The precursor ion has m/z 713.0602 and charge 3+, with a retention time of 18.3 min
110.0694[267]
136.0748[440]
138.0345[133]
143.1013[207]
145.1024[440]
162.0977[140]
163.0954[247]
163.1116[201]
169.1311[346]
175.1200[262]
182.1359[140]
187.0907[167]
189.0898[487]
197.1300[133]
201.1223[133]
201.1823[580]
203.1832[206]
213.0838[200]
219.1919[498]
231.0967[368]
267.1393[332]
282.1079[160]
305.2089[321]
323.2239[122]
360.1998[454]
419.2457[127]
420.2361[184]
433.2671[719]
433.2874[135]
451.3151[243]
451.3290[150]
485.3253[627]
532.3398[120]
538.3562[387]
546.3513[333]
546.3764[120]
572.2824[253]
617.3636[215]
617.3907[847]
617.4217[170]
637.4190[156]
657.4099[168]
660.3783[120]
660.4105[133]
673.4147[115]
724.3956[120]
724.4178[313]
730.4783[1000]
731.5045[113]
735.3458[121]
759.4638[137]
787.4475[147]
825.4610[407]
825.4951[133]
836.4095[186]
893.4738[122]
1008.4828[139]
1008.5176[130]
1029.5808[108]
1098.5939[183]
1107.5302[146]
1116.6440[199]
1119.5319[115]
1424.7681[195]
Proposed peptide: [iTRAQ8plex]-QLALPDSSPVTGESK[iTRAQ8plex]
Posterior probability: 99%
Monoisotopic mass: 2136.1888 Da
Observed mass: 2136.159 Da
Order taken from the database: P5-S7, S8-V10, G12-E13
Ions assigned:
* 433.2671 = b1
* 451.3151 = y1
* 538.3562 = y2
* 546.3513 = b2
* 617.3907 = b3
* 724.4178 = y4
* 730.4783 = b4
* 825.4610 = y5
* 1029.5808 = b7
* 1098.5939 = b8-H2O

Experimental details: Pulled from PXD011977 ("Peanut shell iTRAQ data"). The sample was sourced from Arachis hypogaea. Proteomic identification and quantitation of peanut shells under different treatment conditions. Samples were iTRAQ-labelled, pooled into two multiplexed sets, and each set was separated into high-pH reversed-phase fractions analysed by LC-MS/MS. Recorded for this sample: run type: fraction series; material: shell; extract: high-pH reversed-phase peptide fraction; itraq channels: mixed treatment conditions. The protein sample was treated with trypsin for digestion. Tandem mass spectra were obtained on TripleTOF 5600.